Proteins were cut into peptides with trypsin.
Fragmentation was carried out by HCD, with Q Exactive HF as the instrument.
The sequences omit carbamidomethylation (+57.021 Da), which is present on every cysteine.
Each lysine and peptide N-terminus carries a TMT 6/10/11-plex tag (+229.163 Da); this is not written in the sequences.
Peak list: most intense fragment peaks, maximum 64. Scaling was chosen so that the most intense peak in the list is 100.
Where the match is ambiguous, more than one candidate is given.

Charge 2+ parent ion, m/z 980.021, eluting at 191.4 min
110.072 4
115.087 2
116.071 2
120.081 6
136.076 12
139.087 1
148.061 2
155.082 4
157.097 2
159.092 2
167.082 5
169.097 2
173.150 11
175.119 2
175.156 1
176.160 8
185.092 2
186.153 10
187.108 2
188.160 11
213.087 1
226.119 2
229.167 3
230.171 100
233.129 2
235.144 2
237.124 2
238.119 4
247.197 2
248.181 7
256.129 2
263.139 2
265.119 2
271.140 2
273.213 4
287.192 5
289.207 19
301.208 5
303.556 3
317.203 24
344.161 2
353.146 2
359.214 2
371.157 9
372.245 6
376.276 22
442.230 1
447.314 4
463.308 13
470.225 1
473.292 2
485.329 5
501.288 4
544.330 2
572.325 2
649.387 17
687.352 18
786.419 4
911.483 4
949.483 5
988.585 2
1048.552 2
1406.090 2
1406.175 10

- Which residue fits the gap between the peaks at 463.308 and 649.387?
  The two peaks differ by 186.079; this matches tryptophan (W), residue mass 186.079.

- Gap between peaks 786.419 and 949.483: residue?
  Here the gap is 163.064, a match for tyrosine (Y) with its residue mass of 163.063.

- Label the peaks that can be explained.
  y1 +K = 376.276; y2 +S = 463.308; y3 +W = 649.387; y5 +FD = 911.483; b1 +S = 317.203; b3 +PS = 501.288; b4 +A = 572.325; b5 +D = 687.352; b6 +V = 786.419; b7 +Y = 949.483; b8 +V = 1048.552; a1 = 289.207; a3 = 473.292; a4 = 544.330; int PSA-H2O = 238.119; int PSA = 256.129; int PSAD = 371.157; int PSADV = 470.225; Imm-F = 120.081; Imm-Y = 136.076; Imm-W = 159.092; cleaved tag = 230.171

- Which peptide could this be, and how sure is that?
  {"SPSADVYVFDWSK": "99%"}

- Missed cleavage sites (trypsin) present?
  No.

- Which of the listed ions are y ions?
  y1, y2, y3 and y5.

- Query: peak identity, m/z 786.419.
  The peak at m/z 786.419 is assigned to b6, which represents the first 6 residues (SPSADV), charge 1+.

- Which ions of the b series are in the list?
  b1, b3, b4, b5, b6, b7 and b8.